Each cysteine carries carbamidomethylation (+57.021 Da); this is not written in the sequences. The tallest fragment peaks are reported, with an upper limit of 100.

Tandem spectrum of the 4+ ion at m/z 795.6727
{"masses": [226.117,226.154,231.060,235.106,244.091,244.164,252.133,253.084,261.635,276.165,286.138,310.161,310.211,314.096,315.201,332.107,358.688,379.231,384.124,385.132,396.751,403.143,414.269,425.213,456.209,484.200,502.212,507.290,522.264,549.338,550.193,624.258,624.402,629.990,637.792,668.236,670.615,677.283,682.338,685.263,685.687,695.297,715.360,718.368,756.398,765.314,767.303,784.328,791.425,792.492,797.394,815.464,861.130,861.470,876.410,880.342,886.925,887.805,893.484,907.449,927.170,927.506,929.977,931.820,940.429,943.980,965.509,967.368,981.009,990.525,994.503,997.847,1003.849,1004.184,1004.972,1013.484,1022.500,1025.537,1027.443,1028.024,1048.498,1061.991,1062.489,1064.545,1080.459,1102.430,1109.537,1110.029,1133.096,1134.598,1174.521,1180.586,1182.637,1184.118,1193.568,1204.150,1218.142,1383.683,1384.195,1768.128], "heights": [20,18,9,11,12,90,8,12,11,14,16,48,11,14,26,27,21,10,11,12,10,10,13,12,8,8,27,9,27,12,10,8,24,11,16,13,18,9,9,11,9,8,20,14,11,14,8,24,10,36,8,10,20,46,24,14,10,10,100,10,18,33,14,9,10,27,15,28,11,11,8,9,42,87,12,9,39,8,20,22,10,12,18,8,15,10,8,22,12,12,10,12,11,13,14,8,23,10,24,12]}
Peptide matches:
1. AVDDTPPLPTEREESRAETPPVPAPIVAPK: 90%
Elemental formula: C140H227N37O47 | Monoisotopic mass: 3178.6510 Da | Error: +3.4 ppm | Share of listed intensity explained: 42% | Bond coverage: 11 of 29 | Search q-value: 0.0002 | Protein: Tight junction protein 2a (zona occludens 2) (TJP2, A0A671XIC6) | Protein positions: 583-612
Ions assigned:
| m/z | ion |
|---|---|
| 244.164 | y2 |
| 315.201 | y3 |
| 414.269 | y4 |
| 624.402 | y6 |
| 792.492 | y8 |
| 396.751 | y8++ |
| 815.464 | y16++ |
| 861.130 | y24+++ |
| 893.484 | y25+++ |
| 927.170 | y26+++ |
| 965.509 | y27+++ |
| 1003.849 | y28+++ |
| 286.138 | b3 |
| 502.212 | b5 |
| 1383.683 | b26++ |
| 226.154 | y2-H2O |
| 484.200 | b5-H2O |
| 310.211 | internal-PIV |
| 314.096 | internal-DDT-H2O |
| 332.107 | internal-DDT |
| 379.231 | internal-PAPI |
| 549.338 | internal-PAPIVA |
| 861.470 | y24+++ M+1 |
| 927.506 | y26+++ M+1 |
| 1004.184 | y28+++ M+1 |
| 1384.195 | b26++ M+1 |

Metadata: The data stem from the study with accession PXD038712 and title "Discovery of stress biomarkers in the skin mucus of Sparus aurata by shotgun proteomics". Taxon: Sparus aurata. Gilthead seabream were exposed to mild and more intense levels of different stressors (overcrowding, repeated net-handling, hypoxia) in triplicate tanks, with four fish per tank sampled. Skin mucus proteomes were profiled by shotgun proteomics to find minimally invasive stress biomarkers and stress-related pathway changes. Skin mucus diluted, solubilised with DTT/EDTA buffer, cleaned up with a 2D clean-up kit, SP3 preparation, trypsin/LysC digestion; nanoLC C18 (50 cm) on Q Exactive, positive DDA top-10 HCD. Sample conditions: material: skin mucus; treatment: hypoxia. Proteolysis: trypsin. The mass spectrometer was Q Exactive.